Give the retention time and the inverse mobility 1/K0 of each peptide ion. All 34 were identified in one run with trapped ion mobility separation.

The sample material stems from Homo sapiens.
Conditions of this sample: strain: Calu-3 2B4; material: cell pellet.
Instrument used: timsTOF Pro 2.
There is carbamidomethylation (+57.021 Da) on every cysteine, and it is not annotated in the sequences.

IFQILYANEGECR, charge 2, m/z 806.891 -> 1/K0 1.044, RT 39.8 min
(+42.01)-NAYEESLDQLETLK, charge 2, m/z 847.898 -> 1/K0 1.054, RT 34.7 min
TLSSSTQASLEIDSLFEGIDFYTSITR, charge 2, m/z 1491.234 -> 1/K0 1.418, RT 58.5 min
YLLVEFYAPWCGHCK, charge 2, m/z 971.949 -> 1/K0 1.208, RT 46.4 min
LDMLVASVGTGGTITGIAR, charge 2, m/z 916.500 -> 1/K0 1.128, RT 45.4 min
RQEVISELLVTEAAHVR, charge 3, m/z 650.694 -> 1/K0 0.963, RT 38.8 min
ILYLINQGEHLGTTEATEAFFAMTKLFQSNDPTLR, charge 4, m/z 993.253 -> 1/K0 1.172, RT 50.0 min
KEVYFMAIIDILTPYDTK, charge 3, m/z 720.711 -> 1/K0 0.884, RT 54.6 min
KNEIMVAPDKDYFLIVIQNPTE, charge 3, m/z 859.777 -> 1/K0 0.963, RT 48.5 min
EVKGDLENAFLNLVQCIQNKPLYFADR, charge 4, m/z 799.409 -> 1/K0 0.956, RT 54.1 min
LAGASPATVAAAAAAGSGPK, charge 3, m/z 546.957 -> 1/K0 0.883, RT 31.8 min
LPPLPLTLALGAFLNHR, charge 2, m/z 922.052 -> 1/K0 1.237, RT 56.4 min
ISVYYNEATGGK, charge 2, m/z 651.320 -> 1/K0 0.928, RT 24.4 min
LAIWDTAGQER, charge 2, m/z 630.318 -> 1/K0 0.909, RT 33.7 min
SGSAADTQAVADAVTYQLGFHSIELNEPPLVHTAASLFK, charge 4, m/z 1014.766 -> 1/K0 1.122, RT 53.0 min
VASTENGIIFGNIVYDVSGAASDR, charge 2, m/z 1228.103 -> 1/K0 1.304, RT 50.3 min
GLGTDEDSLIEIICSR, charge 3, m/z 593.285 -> 1/K0 0.851, RT 48.8 min
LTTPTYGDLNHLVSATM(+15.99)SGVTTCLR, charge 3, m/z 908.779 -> 1/K0 1.032, RT 44.7 min
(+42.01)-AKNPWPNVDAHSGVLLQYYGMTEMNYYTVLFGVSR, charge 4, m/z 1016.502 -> 1/K0 1.060, RT 53.6 min
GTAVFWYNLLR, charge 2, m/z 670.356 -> 1/K0 0.964, RT 49.9 min
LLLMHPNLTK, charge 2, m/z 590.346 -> 1/K0 0.942, RT 30.0 min
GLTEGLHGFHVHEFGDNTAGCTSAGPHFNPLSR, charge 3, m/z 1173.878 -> 1/K0 1.170, RT 37.4 min
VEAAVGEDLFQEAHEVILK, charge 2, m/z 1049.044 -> 1/K0 1.315, RT 46.2 min
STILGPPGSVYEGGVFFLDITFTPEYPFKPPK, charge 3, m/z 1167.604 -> 1/K0 1.291, RT 56.5 min
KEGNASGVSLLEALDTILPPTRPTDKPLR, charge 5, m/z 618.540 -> 1/K0 0.909, RT 48.3 min
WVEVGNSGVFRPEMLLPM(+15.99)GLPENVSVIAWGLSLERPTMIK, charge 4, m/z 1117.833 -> 1/K0 1.195, RT 56.1 min
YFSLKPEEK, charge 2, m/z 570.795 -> 1/K0 0.909, RT 20.7 min
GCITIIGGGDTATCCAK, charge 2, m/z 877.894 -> 1/K0 1.064, RT 29.7 min
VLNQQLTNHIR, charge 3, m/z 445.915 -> 1/K0 0.755, RT 19.9 min
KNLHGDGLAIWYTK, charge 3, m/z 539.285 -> 1/K0 0.833, RT 28.0 min
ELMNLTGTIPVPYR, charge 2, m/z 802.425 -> 1/K0 1.053, RT 45.8 min
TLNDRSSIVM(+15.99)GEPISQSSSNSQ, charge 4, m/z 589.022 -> 1/K0 0.891, RT 41.4 min
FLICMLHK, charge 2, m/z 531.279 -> 1/K0 0.868, RT 33.8 min
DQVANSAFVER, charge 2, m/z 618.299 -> 1/K0 0.882, RT 23.3 min